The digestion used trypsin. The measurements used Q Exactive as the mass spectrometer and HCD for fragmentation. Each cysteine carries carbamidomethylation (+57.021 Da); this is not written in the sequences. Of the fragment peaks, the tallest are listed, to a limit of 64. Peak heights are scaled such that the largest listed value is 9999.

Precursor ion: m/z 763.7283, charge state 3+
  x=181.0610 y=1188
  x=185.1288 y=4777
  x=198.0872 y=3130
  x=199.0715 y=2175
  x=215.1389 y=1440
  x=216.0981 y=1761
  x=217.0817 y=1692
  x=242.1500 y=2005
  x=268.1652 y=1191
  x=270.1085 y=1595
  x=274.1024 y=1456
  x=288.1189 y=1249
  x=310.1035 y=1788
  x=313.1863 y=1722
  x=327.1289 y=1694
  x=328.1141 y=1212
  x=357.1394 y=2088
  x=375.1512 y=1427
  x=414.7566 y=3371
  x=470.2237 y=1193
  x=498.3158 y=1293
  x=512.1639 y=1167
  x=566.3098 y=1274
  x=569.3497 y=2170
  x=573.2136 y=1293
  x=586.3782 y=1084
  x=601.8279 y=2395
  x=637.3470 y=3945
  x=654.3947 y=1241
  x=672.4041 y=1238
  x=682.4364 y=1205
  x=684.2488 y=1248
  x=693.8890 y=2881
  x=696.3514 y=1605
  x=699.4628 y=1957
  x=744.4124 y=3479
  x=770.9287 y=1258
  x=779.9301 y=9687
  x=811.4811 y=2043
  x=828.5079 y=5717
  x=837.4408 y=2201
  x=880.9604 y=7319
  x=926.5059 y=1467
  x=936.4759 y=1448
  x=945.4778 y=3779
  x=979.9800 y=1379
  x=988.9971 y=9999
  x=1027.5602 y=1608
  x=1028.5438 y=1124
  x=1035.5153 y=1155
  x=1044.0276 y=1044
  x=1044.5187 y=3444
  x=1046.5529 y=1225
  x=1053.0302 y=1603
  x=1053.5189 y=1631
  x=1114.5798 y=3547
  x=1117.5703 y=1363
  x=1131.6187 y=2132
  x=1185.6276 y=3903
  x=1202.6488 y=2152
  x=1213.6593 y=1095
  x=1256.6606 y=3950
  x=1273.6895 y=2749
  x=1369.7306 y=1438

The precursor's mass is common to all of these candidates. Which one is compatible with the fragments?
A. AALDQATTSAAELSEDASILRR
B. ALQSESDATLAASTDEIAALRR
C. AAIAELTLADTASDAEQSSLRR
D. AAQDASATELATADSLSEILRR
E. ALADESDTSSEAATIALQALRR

B = ALQSESDATLAASTDEIAALRR. For the b and y ions, the match counts are 1 for A, 20 for B, 0 for C, 0 for D and 2 for E.

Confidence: high
Explained peaks: [(185.13, "b2"), (198.09, "internal QS-H2O"), (199.07, "internal SE-H2O"), (215.14, "internal TL"), (216.10, "internal QS"), (217.08, "internal SE"), (242.15, "internal LQ"), (270.11, "internal DAT-H2O"), (274.10, "internal SDA"), (288.12, "internal DAT"), (313.19, "b3"), (375.15, "internal SDAT"), (414.76, "y7²⁺"), (498.32, "y4-NH3"), (566.31, "y10²⁺"), (569.35, "y5-NH3"), (586.38, "y5"), (601.83, "y11²⁺"), (637.35, "y12²⁺"), (682.44, "y6-NH3"), (693.89, "y13²⁺"), (699.46, "y6"), (744.41, "y14²⁺"), (770.93, "y15-H2O²⁺"), (779.93, "y15²⁺"), (811.48, "y7-NH3"), (828.51, "y7"), (837.44, "y16²⁺"), (880.96, "y17²⁺"), (926.51, "y8-NH3"), (936.48, "y18-H2O²⁺"), (945.48, "y18²⁺"), (989.00, "y19²⁺"), (1027.56, "y9-NH3"), (1044.03, "y20-H2O²⁺"), (1044.52, "y20-NH3²⁺"), (1053.03, "y20²⁺"), (1114.58, "y10-NH3"), (1131.62, "y10"), (1185.63, "y11-NH3"), (1202.65, "y11"), (1256.66, "y12-NH3"), (1273.69, "y12")]